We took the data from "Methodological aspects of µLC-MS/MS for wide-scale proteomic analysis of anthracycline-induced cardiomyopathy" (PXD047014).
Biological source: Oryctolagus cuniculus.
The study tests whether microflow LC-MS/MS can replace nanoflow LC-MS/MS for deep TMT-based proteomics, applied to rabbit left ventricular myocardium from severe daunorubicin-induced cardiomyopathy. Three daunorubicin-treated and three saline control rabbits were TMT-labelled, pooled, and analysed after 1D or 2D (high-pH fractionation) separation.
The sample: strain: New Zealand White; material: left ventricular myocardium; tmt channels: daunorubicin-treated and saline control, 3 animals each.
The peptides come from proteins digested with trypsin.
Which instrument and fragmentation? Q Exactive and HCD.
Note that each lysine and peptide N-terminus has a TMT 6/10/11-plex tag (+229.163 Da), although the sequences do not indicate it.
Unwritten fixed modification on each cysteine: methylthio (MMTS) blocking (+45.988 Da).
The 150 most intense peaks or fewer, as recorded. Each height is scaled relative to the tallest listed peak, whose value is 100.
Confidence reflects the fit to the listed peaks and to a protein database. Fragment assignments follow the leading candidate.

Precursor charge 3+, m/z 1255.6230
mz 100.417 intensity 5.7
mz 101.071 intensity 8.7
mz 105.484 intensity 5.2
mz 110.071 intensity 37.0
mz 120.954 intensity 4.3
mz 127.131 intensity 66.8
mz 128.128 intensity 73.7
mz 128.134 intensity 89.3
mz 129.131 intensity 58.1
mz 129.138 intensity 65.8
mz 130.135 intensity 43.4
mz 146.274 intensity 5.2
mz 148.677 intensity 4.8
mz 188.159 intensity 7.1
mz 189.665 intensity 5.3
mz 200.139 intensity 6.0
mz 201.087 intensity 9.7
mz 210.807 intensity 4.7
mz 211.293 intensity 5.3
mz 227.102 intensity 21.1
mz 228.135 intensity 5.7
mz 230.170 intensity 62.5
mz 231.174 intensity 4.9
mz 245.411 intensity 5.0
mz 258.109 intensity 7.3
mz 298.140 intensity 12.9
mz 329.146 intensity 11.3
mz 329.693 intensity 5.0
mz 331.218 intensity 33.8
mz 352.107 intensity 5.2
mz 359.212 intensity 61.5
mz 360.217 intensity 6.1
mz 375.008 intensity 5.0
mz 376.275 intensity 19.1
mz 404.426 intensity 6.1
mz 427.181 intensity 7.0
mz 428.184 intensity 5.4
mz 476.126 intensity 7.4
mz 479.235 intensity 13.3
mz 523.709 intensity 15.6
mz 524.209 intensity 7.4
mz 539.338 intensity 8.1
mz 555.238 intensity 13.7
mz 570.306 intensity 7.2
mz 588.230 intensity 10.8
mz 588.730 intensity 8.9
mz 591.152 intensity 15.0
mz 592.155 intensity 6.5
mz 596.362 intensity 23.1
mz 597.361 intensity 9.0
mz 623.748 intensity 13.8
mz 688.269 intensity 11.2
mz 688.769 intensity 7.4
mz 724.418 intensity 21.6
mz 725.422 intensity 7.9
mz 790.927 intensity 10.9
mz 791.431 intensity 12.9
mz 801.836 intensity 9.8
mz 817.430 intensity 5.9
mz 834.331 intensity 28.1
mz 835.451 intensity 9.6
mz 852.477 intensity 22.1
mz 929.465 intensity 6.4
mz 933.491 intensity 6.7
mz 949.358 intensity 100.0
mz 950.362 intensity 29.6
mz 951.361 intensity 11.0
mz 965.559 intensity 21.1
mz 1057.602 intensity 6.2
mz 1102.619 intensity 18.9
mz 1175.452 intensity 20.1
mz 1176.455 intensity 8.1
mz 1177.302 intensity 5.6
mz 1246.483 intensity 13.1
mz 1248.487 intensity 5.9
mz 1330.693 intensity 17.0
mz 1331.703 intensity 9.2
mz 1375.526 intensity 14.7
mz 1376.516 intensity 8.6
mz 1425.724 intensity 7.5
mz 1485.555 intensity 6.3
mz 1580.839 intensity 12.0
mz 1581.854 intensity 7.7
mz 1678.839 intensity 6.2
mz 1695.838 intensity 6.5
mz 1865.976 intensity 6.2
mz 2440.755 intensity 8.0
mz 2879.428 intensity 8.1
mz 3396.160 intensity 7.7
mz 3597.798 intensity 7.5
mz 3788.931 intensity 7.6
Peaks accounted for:
y1 +K 376.275
y2 +Y 539.338
y3 +G 596.362
y4 +Q 724.418
y5 +Q 852.477
y6 +L 965.559
y7 +H 1102.619
y9 +NN 1330.693
y11 +HI 1580.839
y11 2+ 790.927
y14 +AVD 1865.976
y14 2+ 933.491
b1 +E 359.212
b3 +PN 570.306
b5 +CD 834.331
b6 +D 949.358
b8 +PE 1175.452
b9 +A 1246.483
b10 +E 1375.526
y5-NH3 835.451
y12-NH3 1678.839
a1 331.218
internal QV-CO 200.139
internal EA 201.087
internal PE 227.102
internal QV 228.135
internal EQ 258.109
internal PEA 298.140
internal AEQ 329.146
internal PEAE 427.181
internal PNCD 476.126
internal HINN 479.235
internal PEAEQ 555.238
internal PNCDD 591.152
imm. Q 101.071
imm. H 110.071
whole tag 230.170
reporter ion 127.131
reporter ion 128.128
reporter ion 128.134
reporter ion 129.131
reporter ion 129.138
reporter ion 130.135
whole tag isotope 231.174
b1 isotope 360.217
internal PNCDD isotope 592.155
y3 isotope 597.361
y4 isotope 725.422
y11 2+ isotope 791.431
b6 isotope 950.362
b6 2nd isotope 951.361
b8 isotope 1176.455
y9 isotope 1331.703
y11 isotope 1581.854
Likeliest peptide: EPNCDDPEAEQVALLAVDHINNHLQQGYK
Certainty: secure, 99%
Modifications: only the fixed ones
Calculated mass: 3763.8340 Da
Mass error: +3.5 ppm
Intensity explained: 82%
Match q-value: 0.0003
Protein match: Alpha-2-HS-glycoprotein (AHSG, U3KMR2)
Protein positions: 4-32
Taxon: Oryctolagus cuniculus